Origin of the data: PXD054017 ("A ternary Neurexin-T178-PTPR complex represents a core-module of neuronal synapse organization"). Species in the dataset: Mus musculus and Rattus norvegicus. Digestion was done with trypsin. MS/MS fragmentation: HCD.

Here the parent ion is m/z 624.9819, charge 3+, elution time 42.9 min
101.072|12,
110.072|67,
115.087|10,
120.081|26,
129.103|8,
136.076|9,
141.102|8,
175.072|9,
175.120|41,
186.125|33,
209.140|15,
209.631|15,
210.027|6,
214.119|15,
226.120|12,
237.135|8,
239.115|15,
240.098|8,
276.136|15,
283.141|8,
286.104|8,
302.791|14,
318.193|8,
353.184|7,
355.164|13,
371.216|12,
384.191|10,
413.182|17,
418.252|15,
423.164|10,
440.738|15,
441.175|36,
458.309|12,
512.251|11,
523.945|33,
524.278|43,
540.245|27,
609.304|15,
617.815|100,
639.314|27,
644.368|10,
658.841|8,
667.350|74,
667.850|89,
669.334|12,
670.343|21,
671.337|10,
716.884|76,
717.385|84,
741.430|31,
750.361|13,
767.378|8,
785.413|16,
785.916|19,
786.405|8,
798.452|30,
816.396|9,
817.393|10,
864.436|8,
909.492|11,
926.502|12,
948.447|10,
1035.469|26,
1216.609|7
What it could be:
1. DSTHVVPQEISFDSRR (near certain, 99%)
Modified residues: none; Formula: C79H125N25O28; Theoretical neutral mass: 1871.9126 Da; Mass error: +6.0 ppm; Explained intensity: 72%; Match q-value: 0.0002; Precursor neutral mass: 1871.924 Da; Stretches of unproven order: D1-T3, P7-E9, S11-D13, S14-R15
What each peak is: 175.120 y1+, 418.252 y3+, 209.631 y3++, 767.378 y6+, 384.191 y6++, 440.738 y7++, 617.815 y10++, 667.350 y11++, 716.884 y12++, 785.413 y13++, 523.945 y13+++, 441.175 b4+, 540.245 b5+, 639.314 b6+, 750.361 y6-NH3+, 1216.609 y10-H2O+, 609.304 y10-NH3++, 658.841 y11-NH3++, 286.104 b3-H2O+, 423.164 b4-H2O+, 175.072 a2+, 413.182 a4+, 512.251 a5+, 209.140 int(HV-CO), 226.120 int(PQ), 237.135 int(HV), 239.115 int(TH), 355.164 int(PQE), 101.072 imm. Q, 110.072 imm. H, 120.081 imm. F, 524.278 y13+++ 13C, 667.850 y11++ 13C, 717.385 y12++ 13C, 785.916 y13++ 13C